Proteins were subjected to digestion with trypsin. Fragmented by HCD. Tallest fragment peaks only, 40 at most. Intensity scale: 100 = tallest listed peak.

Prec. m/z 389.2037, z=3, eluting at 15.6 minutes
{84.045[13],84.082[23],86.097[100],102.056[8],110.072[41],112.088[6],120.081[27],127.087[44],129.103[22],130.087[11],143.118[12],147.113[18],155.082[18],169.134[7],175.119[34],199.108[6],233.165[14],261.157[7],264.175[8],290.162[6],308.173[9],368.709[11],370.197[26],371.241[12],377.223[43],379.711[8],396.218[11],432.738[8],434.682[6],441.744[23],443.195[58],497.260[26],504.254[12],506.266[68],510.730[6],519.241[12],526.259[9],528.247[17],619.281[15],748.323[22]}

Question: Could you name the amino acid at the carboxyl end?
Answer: R = arginine.

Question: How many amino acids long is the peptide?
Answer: Its length is 10 residues.

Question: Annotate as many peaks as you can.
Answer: y_1 (175.119), y_3 (371.241), y_4++ (264.175), y_6++ (377.223), y_7++ (441.744), y_8++ (506.266), y_9+++ (370.197), b_2 (155.082), y_6-NH3++ (368.709), y_7-H2O++ (432.738), y_8-H2O++ (497.260), a_2 (127.087), imm(E-H2O) (84.045), imm(E) (102.056), imm(R-NH3) (112.088)

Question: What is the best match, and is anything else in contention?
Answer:
#1 GPEEPERPVR: 0.99